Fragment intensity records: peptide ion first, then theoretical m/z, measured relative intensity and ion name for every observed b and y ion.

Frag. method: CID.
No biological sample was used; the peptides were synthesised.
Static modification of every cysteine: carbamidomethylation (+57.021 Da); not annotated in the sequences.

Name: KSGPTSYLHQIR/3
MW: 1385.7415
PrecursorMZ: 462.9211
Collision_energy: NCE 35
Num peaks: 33
137.081 1 b3 2+
175.119 2 y1
185.608 1 b4 2+
208.634 1 y3 2+
216.134 1 b2
236.132 1 b5 2+
273.156 1 b3
277.164 11 y4 2+
288.203 4 y2
333.706 3 y5 2+
361.179 1 b7 2+
370.208 1 b4
415.238 1 y6 2+
416.262 14 y3
417.721 3 b8 2+
471.256 1 b5
486.251 3 b9 2+
509.277 1 y8 2+
550.280 3 b10 2+
553.320 22 y4
558.288 10 b6
586.315 27 y10 2+
606.822 2 b11 2+
629.831 100 y11 2+
666.405 6 y5
721.352 5 b7
829.468 2 y6
834.436 3 b8
916.500 2 y7
971.495 1 b9
1017.548 1 y8
1114.600 1 y9
1171.622 1 y10

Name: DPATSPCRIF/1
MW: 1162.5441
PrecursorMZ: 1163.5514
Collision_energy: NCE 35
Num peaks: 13
385.172 1 b4
435.271 1 y3
472.204 1 b5
569.257 1 b6
595.302 1 y4
692.355 1 y5
729.287 1 b7
779.387 1 y6
880.435 1 y7
885.388 1 b8
951.472 2 y8
998.472 2 b9
1048.524 100 y9

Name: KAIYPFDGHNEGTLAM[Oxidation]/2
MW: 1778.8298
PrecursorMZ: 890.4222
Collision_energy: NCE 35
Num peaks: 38
313.223 7 b3
350.174 2 y3
444.698 1 y8 2+
446.732 1 b8 2+
451.222 1 y4
476.287 14 b4
508.244 2 y5
515.261 2 b9 2+
530.722 1 y10 2+
572.283 2 b10 2+
573.340 2 b5
637.286 3 y6
652.782 4 y12 2+
665.315 1 b12 2+
715.839 7 b13 2+
720.408 6 b6
734.314 4 y13 2+
751.329 11 y7
772.381 23 b14 2+
790.856 6 y14 2+
807.899 63 b15 2+
826.375 100 y15 2+
835.435 19 b7
892.456 1 b8
945.409 16 y9
1029.515 8 b9
1060.436 3 y10
1143.558 6 b10
1207.505 2 y11
1272.601 8 b11
1304.558 31 y12
1329.622 3 b12
1430.670 6 b13
1467.621 7 y13
1543.754 5 b14
1580.705 1 y14
1614.791 3 b15
1651.742 2 y15

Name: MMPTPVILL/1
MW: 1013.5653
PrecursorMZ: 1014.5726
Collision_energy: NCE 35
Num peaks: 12
358.270 1 y3
360.141 1 b3
457.338 1 y4
461.189 2 b4
554.391 34 y5
558.241 1 b5
655.439 4 y6
657.310 10 b6
752.492 95 y7
770.394 49 b7
883.478 100 b8
883.532 100 y8

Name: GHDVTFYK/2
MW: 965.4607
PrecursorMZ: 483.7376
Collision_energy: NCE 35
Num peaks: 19
147.113 3 y1
195.088 37 b2
205.095 1 b4 2+
255.619 1 b5 2+
310.115 20 b3
310.176 20 y2
329.153 1 b6 2+
329.184 1 y5 2+
386.697 1 y6 2+
409.183 6 b4
455.227 21 y7 2+
457.245 8 y3
510.231 3 b5
558.292 14 y4
657.299 35 b6
657.361 35 y5
772.388 100 y6
820.362 18 b7
909.446 1 y7

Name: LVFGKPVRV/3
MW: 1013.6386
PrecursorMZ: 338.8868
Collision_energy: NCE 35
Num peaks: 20
118.086 1 y1
187.132 1 y3 2+
213.160 11 b2
235.658 1 y4 2+
273.176 1 b5 2+
274.187 1 y2
299.705 1 y5 2+
328.216 2 y6 2+
360.228 1 b3
371.237 1 b7 2+
373.256 1 y3
401.750 100 y7 2+
417.250 1 b4
449.287 1 b8 2+
451.285 14 y8 2+
470.309 2 y4
545.345 1 b5
598.404 1 y5
655.425 1 y6
802.493 1 y7

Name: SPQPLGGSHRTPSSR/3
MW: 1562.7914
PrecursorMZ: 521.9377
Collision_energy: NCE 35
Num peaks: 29
175.095 1 y3 2+
175.119 1 y1
185.092 1 b2
223.622 1 y4 2+
262.151 1 y2
274.145 1 y5 2+
313.151 2 b3
352.196 1 y6 2+
410.203 1 b4
420.725 1 y7 2+
431.214 1 b9 2+
446.236 1 y4
464.241 1 y8 2+
509.265 1 b10 2+
547.283 1 y5
559.789 1 b11 2+
577.805 2 y11 2+
580.309 1 b6
608.315 1 b12 2+
626.331 100 y12 2+
637.330 1 b7
690.361 18 y13 2+
695.347 1 b14 2+
724.362 1 b8
738.887 1 y14 2+
840.443 1 y7
861.421 1 b9
984.497 1 y9
1041.518 1 y10